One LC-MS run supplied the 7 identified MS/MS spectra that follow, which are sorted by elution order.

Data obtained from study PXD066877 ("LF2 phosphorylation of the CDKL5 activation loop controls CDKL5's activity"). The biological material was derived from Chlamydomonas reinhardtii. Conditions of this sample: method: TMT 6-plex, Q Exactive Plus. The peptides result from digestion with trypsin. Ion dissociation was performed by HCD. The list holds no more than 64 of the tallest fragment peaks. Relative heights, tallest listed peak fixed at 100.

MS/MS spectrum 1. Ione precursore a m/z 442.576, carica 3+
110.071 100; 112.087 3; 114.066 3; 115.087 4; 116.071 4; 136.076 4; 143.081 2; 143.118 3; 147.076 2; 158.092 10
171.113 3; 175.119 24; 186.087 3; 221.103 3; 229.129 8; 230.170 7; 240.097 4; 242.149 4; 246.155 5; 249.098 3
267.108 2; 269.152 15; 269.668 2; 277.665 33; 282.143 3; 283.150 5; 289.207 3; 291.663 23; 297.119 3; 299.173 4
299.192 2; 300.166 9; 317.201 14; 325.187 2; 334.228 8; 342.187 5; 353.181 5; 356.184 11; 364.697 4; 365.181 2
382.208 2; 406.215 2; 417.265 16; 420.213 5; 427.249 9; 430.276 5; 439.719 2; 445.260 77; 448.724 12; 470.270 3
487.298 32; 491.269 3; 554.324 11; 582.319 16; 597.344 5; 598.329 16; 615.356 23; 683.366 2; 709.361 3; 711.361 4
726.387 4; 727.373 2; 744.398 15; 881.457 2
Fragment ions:
110.071 imm H
112.087 imm R-NH3
115.087 int(AA-CO)
143.081 int(AA)
143.118 int(GI-CO)
158.092 y1-NH3
171.113 int(GI)
175.119 y1
186.087 int(QG)
229.129 y2-NH3
230.170 cleaved tag
242.149 int(GIA)
246.155 y2
249.098 int(HE-H2O)
267.108 int(HE)
283.150 b3-NH3++
289.207 a1
291.663 b3++
299.173 int(QGI)
300.166 y3-NH3
317.201 b1
356.184 b4++
417.265 a2
420.213 b5++
427.249 b2-H2O
430.276 y4
439.719 b6-H2O++
445.260 b2
448.724 b6++
470.270 y5-NH3
487.298 y5
554.324 a3
582.319 b3
598.329 y6-NH3
615.356 y6
683.366 a4
711.361 b4
726.387 y7-H2O
727.373 y7-NH3
744.398 y7
881.457 y8
Ranking:
#1 [+229.1629]-SQHEQGIAAR | 99%
Elemental formula: C52[13C]4H93N18[15N]O18
Calculated monoisotopic mass: 1324.7051 Da
Backbone bonds with an ion: 8 of 9
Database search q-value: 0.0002
Order taken from the database: I7-A8

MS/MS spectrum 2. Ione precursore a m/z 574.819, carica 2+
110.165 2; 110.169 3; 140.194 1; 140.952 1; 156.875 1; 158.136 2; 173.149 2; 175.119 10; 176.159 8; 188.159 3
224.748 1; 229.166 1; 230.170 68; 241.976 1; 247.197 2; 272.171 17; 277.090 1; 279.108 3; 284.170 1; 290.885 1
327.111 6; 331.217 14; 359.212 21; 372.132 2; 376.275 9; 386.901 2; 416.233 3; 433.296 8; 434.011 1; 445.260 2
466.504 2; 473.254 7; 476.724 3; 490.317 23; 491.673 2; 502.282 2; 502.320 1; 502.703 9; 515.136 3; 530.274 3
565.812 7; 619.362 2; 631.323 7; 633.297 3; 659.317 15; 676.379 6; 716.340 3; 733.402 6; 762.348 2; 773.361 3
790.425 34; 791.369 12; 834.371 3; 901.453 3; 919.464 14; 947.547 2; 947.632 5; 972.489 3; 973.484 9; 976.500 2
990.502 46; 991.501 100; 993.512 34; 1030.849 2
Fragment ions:
230.170 cleaved tag
331.217 a1
359.212 b1
376.275 y1
416.233 b2
433.296 y2
445.260 a3
473.254 b3
490.317 y3
502.282 a4
530.274 b4
565.812 precursor-H2O++
619.362 y4
631.323 a5
659.317 b5
676.379 y5
716.340 b6
733.402 y6
773.361 b7
790.425 y7
Ranking:
#1 [+229.1629]-EGGGEGGK[+229.1629] | 99%
Elemental formula: C42[13C]8H83N11[15N]2O17
Calculated monoisotopic mass: 1147.6239 Da
Backbone bonds with an ion: 7 of 7
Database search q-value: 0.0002
Order taken from the database: none

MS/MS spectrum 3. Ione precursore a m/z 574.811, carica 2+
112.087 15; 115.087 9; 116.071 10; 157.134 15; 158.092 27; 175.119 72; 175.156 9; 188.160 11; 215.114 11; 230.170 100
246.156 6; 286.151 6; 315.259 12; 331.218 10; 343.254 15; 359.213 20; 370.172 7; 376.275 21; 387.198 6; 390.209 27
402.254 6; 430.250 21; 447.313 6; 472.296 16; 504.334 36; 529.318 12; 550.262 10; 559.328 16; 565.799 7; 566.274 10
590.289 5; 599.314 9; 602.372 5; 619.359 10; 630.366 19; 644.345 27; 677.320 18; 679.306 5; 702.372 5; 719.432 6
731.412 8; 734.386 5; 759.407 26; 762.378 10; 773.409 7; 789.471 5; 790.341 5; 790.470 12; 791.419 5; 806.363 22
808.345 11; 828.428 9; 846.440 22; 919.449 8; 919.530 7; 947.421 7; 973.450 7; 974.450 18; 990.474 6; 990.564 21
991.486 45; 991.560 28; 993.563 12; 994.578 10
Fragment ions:
112.087 imm R-NH3
158.092 y1-NH3
175.119 y1
215.114 y2-NH3
230.170 cleaved tag
286.151 y3-NH3
315.259 a1
343.254 b1
390.209 y4
472.296 b2
559.328 b3
565.799 precursor-H2O++
590.289 y6
602.372 a4
630.366 b4
677.320 y7
731.412 a5
759.407 b5
806.363 y8
828.428 b6-H2O
846.440 b6
Ranking:
#1 [+229.1629]-IESAESAGR | 99%
Elemental formula: C44[13C]4H82N13[15N]O18
Calculated monoisotopic mass: 1147.6036 Da
Backbone bonds with an ion: 7 of 8
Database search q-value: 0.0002
Order taken from the database: A7-G8

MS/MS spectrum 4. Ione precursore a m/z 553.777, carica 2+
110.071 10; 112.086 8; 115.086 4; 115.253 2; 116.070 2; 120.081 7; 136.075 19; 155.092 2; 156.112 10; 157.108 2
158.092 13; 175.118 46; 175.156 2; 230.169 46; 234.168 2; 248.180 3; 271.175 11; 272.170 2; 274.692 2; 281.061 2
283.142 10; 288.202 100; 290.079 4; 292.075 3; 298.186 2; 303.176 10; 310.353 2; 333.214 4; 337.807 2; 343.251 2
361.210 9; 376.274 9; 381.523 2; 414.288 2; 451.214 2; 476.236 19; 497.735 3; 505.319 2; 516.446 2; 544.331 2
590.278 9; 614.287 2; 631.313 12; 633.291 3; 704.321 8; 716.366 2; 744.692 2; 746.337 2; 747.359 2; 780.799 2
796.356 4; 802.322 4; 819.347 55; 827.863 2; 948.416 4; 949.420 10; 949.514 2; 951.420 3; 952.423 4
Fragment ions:
112.086 imm R-NH3
157.108 y1-H2O
158.092 y1-NH3
175.118 y1
230.169 cleaved tag
271.175 y2-NH3
288.202 y2
333.214 a1
361.210 b1
476.236 b2
590.278 b3
614.287 y5-NH3
631.313 y5
704.321 b4
746.337 y6
802.322 b5-NH3
819.347 b5
Ranking:
#1 [+229.1629]-MDNNDLR | 99%
Elemental formula: C41[13C]4H76N13[15N]O16S
Calculated monoisotopic mass: 1105.5389 Da
Backbone bonds with an ion: 6 of 6
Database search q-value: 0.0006
Order taken from the database: none

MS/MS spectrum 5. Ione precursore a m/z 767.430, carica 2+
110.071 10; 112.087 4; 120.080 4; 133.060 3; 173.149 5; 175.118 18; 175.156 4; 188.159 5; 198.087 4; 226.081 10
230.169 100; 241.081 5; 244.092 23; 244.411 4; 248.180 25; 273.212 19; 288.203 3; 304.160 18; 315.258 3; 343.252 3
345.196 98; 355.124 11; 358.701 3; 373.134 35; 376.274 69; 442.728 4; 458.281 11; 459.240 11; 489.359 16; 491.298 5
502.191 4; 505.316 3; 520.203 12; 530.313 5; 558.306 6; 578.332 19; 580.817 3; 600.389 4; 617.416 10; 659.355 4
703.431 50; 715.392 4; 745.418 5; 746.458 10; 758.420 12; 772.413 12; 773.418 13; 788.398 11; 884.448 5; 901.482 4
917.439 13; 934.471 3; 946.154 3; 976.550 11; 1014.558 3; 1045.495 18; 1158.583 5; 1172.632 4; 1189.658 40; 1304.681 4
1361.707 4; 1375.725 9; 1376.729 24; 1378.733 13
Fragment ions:
230.169 cleaved tag
345.196 b1
376.274 y1
459.240 b2
489.359 y2
530.313 a3
558.306 b3
600.389 y3-NH3
617.416 y3
659.355 b4
746.458 y4
758.420 precursor-H2O++
788.398 b5
917.439 b6
976.550 y6
1045.495 b7
1158.583 b8
1172.632 y8-NH3
1189.658 y8
Ranking:
#1 [+229.1629]-DNVTEEQLK[+229.1629] | 99%
Elemental formula: C60[13C]8H114N14[15N]2O23
Calculated monoisotopic mass: 1532.8452 Da
Backbone bonds with an ion: 8 of 8
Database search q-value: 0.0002
Order taken from the database: none

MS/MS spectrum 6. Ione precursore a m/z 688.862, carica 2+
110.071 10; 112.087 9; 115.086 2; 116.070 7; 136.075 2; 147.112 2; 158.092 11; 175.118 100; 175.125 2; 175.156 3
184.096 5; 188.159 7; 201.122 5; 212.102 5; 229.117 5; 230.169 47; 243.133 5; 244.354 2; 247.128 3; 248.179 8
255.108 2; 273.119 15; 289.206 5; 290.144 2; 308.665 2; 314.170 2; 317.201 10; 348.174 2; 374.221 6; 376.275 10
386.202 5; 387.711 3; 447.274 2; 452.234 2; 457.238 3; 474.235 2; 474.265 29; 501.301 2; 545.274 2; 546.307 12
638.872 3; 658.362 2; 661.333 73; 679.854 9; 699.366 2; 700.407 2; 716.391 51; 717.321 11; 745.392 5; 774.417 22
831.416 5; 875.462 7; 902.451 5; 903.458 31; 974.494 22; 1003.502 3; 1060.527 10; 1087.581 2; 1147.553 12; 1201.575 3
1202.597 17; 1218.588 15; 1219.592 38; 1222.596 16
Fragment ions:
112.087 imm R-NH3
158.092 y1-NH3
175.118 y1
201.122 int(DL-CO)
229.117 int(DL)
230.169 cleaved tag
243.133 int(LE)
273.119 y2-NH3
289.206 a1
290.144 y2
314.170 int(LEA)
317.201 b1
374.221 b2
386.202 y3-NH3
447.274 a3
457.238 y4-NH3
474.265 y4
546.307 b4
661.333 b5
679.854 precursor-H2O++
699.366 y6-NH3
716.391 y6
774.417 b6
831.416 y7
875.462 a7
902.451 y8
903.458 b7
974.494 b8
1003.502 y9
1060.527 y10
1087.581 b9
1202.597 b10
Ranking:
#1 [+229.1629]-SGTADLEALDR | 99%
Elemental formula: C54[13C]4H98N15[15N]O22
Calculated monoisotopic mass: 1375.7146 Da
Backbone bonds with an ion: 10 of 10
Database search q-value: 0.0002
Order taken from the database: none

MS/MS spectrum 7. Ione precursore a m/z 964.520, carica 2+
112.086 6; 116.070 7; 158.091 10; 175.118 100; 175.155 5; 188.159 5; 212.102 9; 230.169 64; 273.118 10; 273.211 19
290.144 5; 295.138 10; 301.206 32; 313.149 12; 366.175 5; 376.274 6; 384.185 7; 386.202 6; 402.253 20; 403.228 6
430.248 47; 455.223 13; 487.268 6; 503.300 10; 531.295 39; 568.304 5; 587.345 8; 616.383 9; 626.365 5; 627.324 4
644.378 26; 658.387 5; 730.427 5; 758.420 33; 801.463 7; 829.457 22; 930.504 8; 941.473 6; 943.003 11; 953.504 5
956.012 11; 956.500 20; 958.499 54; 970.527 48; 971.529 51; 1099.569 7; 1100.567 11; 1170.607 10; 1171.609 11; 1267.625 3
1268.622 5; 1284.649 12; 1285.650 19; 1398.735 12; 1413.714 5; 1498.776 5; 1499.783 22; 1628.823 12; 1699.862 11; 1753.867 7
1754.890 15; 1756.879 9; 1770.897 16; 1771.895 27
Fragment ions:
112.086 imm R-NH3
158.091 y1-NH3
175.118 y1
212.102 int(PN)
230.169 cleaved tag
273.118 y2-NH3
273.211 a1
290.144 y2
295.138 int(PNT-H2O)
301.206 b1
313.149 int(PNT)
384.185 int(PNTA)
386.202 y3-NH3
402.253 a2
403.228 y3
430.248 b2
455.223 int(PNTAA)
503.300 a3
531.295 b3
568.304 int(PNTAAI)
587.345 y5
616.383 a4
626.365 b4-H2O
644.378 b4
658.387 y6
730.427 a5
758.420 b5
801.463 a6
829.457 b6
930.504 a7
941.473 b7-NH3
953.504 y9-NH3
958.499 b7
970.527 y9
971.529 y9 isotope
1099.569 y10
1170.607 y11
1171.609 y11 isotope
1267.625 y12-NH3
1284.649 y12
1498.776 y14
Ranking:
#1 [+229.1629]-AETLNAEPNTAAILDR | 99%
Elemental formula: C79[13C]4H139N22[15N]O29
Calculated monoisotopic mass: 1927.0214 Da
Backbone bonds with an ion: 12 of 15
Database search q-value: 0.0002
Order taken from the database: P8-T10, A12-I13